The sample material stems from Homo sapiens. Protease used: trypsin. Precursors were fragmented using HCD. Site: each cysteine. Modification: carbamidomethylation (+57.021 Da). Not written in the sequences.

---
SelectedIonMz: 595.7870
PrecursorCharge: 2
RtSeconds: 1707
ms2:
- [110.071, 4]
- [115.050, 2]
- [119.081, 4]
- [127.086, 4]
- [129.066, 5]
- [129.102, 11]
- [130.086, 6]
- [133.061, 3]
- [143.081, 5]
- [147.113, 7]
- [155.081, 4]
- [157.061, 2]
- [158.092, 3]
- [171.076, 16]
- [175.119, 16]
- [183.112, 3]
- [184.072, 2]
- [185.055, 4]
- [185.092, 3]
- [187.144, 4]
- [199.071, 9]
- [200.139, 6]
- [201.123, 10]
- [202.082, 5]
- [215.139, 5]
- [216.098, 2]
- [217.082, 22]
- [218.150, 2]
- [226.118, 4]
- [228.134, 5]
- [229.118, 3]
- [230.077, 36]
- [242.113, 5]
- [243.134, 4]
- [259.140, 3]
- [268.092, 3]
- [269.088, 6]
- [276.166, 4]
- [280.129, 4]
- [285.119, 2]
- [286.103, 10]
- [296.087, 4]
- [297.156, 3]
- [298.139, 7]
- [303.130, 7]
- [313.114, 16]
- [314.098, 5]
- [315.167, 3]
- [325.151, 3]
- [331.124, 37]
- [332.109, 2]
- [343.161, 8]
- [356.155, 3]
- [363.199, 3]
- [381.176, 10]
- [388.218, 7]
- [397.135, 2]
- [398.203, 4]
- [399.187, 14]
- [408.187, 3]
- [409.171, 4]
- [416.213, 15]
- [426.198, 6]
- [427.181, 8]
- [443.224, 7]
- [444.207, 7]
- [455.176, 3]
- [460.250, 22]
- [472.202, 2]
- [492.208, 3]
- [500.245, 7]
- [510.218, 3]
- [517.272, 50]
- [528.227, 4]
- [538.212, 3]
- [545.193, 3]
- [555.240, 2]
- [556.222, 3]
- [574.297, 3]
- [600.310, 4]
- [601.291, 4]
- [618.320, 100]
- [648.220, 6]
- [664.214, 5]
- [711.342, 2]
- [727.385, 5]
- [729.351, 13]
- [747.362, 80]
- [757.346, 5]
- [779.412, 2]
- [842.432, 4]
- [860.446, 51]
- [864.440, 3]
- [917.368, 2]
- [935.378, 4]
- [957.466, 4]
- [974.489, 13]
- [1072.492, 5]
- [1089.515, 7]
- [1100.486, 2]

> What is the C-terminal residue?
R (arginine).

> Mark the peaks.
y1 +R	175.12
y2 +T	276.17
y3 +S	363.20
y4 +P	460.25
y5 +G	517.27
y5++	259.14
y6 +T	618.32
y7 +E	747.36
y8 +L	860.45
y9 +N	974.49
y10 +N[+0.9840]	1089.52
b2 +TN[+0.9840]	217.08
b3 +N	331.12
b4 +L	444.21
y1-NH3	158.09
y4-NH3	443.22
y5-NH3	500.25
y6-H2O	600.31
y6-NH3	601.29
y7-H2O	729.35
y8-H2O	842.43
y9-NH3	957.47
y10-NH3	1072.49
b2-H2O	199.07
b3-H2O	313.11
b3-NH3	314.10
b4-H2O	426.20
b4-NH3	427.18
b5-H2O	555.24
b5-NH3	556.22
a3	303.13
a4	416.21
internal-GP-CO	127.09
internal-GP	155.08
internal-PS	185.09
internal-NL-CO	200.14
internal-N[+0.9840]N-CO	202.08
internal-LE-CO	215.14
internal-NL	228.13
internal-N[+0.9840]N	230.08
internal-GPS	242.11
internal-LE	243.13
internal-N[+0.9840]NL	343.16
internal-N[+0.9840]NLE	472.20

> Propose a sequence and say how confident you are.
TN[+0.9840]NLETGPSTR
Assignment confidence: secure, 99%

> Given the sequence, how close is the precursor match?
m/z (calc) = 595.7860; error = +1.6 ppm.

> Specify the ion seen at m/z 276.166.
The peak at m/z 276.166 is y2: the last 2 residues (TR), charge 1+.

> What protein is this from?
Villin-1 (VIL1, P09327), residues 506 to 516.

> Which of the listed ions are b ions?
b2, b3 and b4.